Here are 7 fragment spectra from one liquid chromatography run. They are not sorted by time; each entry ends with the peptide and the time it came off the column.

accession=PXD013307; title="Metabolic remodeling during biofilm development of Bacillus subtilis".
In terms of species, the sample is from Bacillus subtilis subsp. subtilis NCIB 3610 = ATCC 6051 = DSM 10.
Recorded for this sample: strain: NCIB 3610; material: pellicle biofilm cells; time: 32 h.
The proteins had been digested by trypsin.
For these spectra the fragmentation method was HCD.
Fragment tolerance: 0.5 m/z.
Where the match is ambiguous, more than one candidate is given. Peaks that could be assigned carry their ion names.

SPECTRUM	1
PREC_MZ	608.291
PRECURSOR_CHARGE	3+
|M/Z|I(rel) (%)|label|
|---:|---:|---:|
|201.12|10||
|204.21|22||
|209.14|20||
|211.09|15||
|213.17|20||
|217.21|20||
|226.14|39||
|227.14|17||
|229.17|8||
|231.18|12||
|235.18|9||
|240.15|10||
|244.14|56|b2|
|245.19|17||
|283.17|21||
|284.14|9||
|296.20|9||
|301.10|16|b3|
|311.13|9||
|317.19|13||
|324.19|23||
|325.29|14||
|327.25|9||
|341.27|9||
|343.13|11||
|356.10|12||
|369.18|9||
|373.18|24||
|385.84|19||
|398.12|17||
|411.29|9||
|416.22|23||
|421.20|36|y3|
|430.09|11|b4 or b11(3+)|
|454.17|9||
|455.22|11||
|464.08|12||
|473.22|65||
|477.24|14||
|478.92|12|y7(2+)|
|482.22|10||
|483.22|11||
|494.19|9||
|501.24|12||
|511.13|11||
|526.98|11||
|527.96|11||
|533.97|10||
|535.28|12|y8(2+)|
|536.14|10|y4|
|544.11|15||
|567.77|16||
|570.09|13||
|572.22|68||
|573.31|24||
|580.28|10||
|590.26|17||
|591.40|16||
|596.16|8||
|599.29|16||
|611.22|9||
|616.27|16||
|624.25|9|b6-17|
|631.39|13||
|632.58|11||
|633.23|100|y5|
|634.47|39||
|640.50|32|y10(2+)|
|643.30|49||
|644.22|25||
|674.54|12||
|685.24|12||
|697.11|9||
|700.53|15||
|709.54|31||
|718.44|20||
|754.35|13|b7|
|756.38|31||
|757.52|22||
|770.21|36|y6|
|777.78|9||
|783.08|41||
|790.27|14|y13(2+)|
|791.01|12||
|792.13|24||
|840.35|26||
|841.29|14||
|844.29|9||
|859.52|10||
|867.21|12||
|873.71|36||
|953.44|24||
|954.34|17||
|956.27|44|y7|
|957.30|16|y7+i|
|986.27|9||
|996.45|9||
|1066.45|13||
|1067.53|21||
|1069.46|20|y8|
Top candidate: DKGENPLIWHPDMDR
Match confidence: high
Retention time: 37.3 min

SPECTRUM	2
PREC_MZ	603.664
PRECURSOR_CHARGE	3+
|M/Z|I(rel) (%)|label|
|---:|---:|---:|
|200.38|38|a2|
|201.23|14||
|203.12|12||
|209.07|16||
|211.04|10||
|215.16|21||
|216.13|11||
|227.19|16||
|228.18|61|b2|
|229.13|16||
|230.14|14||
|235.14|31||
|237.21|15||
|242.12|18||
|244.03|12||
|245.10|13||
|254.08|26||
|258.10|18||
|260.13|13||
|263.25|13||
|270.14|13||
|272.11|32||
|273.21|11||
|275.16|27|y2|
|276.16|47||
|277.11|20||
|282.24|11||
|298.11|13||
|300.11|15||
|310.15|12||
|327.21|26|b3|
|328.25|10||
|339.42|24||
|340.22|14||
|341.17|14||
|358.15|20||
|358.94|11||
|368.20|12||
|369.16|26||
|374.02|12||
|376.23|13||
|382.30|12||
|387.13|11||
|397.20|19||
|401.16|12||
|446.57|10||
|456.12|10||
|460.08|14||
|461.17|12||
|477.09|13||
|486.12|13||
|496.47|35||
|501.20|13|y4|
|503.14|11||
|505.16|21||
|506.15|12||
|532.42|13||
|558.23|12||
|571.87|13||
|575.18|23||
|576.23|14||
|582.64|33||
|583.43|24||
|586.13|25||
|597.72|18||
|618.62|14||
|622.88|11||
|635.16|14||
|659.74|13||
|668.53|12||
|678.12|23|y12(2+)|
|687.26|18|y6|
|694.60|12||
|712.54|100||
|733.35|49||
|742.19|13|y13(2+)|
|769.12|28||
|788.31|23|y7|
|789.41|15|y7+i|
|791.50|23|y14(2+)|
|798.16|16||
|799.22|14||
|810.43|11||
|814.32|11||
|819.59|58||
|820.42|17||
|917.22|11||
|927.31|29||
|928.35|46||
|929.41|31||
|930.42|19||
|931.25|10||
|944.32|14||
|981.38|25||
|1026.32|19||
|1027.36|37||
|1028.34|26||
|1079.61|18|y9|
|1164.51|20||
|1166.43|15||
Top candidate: NLVQSTSYQTGELIKK
Match confidence: high
Retention time: 34.0 min

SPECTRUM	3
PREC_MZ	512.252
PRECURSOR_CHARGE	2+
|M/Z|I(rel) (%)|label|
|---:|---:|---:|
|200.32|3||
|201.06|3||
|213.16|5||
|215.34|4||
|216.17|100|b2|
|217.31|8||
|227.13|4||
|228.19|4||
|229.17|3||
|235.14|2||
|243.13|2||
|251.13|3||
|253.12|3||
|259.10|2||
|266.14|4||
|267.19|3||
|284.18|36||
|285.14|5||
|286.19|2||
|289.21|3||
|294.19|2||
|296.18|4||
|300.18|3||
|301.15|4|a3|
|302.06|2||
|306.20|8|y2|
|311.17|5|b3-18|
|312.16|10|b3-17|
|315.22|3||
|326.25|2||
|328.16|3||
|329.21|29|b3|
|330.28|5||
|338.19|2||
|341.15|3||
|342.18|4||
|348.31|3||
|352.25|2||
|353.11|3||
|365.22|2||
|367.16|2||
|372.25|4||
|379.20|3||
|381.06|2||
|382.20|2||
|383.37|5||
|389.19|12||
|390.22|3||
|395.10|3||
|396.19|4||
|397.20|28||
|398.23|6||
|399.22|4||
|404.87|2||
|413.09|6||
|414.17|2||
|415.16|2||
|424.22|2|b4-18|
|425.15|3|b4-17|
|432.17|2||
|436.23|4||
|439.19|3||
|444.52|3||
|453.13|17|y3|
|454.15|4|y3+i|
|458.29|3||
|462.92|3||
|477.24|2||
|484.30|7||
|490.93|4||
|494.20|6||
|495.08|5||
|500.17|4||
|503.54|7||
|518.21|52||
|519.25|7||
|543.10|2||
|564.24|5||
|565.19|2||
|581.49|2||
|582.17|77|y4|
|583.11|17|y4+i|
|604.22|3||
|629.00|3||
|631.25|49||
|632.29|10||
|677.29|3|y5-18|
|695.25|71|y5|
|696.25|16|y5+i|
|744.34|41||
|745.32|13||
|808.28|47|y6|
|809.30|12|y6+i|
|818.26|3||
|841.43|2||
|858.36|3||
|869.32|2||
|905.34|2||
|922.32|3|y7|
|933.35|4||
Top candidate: TNLLEM(ox)MR
Match confidence: fairly high
Retention time: 36.1 min

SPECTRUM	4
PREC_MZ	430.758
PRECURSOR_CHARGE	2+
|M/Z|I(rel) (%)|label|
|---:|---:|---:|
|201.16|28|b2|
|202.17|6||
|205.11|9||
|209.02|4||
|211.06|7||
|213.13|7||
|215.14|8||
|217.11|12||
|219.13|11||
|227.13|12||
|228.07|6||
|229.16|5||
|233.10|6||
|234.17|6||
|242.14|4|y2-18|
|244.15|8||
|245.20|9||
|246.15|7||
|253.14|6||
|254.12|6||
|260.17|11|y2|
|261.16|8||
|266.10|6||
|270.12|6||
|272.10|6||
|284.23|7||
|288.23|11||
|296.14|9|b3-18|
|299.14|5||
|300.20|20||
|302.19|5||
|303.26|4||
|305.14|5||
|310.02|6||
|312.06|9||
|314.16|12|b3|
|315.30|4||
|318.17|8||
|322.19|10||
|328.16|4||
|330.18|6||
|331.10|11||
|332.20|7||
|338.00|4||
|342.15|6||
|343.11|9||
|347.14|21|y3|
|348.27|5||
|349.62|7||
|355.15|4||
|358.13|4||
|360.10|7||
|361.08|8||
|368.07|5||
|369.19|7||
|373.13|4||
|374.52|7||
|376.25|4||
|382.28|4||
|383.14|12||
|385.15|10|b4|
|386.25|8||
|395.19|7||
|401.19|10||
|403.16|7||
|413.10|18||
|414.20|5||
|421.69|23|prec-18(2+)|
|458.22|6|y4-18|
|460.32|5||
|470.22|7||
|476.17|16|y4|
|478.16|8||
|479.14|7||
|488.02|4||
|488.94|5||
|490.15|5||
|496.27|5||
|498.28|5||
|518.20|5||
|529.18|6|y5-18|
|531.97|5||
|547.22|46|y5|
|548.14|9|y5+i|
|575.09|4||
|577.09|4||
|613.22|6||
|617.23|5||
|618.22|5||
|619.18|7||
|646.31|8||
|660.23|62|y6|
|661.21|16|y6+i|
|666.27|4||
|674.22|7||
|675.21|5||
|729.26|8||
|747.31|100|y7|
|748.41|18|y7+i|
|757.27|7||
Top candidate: LSLAESIK
Match confidence: high
Retention time: 34.5 min

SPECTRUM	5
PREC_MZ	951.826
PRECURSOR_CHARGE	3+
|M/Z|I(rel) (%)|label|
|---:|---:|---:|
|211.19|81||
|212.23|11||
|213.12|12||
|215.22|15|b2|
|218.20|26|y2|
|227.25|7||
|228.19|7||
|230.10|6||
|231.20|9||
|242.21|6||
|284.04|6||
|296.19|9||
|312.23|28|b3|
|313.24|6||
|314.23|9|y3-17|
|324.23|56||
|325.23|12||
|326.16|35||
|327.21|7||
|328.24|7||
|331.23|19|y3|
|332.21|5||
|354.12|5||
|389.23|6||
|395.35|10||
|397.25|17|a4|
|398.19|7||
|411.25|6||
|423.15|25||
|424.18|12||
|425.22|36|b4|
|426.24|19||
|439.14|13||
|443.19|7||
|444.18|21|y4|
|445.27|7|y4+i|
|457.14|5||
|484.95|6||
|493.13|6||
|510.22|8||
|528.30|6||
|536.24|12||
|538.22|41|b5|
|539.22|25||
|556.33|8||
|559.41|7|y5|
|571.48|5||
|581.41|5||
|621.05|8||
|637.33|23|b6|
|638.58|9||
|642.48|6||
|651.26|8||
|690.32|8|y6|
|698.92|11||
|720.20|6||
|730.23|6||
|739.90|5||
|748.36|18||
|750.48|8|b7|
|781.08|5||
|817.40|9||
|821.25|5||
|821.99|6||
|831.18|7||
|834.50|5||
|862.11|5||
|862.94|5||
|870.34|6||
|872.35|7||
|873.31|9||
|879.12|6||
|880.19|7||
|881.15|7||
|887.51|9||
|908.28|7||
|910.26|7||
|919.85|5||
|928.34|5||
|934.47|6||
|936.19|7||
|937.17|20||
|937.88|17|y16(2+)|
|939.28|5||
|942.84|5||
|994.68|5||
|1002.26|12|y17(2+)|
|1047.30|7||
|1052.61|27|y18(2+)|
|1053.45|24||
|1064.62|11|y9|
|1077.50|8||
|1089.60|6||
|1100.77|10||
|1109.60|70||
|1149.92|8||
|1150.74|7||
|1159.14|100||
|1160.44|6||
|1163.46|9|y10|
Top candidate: VDPLIVLTELQAC(cam)HTVQDMMDLIAK
Match confidence: high
Retention time: 78.4 min

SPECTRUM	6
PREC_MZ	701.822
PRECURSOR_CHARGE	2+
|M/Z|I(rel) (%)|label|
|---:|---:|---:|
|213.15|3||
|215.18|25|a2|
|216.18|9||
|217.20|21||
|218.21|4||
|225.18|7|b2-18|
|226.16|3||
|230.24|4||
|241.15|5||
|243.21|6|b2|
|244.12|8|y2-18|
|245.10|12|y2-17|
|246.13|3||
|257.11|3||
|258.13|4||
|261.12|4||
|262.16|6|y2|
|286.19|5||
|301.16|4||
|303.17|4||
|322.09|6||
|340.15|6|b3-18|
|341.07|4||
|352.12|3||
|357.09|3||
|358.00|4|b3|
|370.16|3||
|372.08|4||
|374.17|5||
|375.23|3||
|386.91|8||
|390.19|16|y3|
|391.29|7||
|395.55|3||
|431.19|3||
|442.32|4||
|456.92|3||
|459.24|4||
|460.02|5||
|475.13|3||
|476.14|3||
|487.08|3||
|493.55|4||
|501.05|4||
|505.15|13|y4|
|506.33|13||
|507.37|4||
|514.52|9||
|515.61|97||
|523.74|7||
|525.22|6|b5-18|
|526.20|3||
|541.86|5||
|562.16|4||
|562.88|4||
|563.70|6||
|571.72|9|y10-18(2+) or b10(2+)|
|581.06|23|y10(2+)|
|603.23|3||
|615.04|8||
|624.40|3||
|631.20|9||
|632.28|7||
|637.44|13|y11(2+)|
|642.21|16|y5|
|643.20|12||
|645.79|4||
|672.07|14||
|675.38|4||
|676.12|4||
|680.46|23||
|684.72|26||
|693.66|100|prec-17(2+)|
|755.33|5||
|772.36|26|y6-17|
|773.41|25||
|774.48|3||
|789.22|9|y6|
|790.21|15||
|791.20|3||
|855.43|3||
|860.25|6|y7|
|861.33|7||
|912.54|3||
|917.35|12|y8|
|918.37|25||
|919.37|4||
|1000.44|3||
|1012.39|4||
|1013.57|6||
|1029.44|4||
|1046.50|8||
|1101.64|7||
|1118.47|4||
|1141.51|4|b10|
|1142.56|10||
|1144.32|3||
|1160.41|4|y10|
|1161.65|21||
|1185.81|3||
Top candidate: EIDQGAFHDQSR
Match confidence: high
Retention time: 20.5 min

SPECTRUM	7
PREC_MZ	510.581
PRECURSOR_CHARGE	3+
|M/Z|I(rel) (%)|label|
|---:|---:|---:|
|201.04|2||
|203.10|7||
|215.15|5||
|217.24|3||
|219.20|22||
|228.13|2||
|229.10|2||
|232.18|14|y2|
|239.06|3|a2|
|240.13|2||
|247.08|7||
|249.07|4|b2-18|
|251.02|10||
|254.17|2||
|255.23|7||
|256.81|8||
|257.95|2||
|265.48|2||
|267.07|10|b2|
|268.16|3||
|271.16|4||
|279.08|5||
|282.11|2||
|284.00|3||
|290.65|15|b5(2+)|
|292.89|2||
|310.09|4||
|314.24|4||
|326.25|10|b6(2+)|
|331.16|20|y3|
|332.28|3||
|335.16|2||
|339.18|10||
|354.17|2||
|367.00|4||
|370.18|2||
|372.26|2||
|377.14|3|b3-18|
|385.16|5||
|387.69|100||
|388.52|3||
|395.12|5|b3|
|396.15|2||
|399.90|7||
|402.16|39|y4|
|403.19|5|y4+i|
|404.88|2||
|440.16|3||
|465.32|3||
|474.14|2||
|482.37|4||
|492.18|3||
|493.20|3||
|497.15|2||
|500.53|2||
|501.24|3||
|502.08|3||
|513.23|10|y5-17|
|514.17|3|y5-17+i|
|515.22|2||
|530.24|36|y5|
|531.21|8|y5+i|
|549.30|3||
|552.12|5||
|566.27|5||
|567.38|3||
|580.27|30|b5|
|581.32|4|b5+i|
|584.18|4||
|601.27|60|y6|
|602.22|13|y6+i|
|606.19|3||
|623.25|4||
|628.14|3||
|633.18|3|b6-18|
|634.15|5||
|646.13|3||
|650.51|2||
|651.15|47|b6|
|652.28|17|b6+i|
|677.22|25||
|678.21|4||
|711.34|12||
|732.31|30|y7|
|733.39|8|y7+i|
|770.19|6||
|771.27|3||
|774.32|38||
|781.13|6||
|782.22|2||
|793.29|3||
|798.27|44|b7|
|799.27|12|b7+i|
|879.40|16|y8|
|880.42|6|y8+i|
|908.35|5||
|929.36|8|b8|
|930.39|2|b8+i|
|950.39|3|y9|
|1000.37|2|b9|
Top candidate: HEQNAAFMAQAVGR
Match confidence: high
Retention time: 29.0 min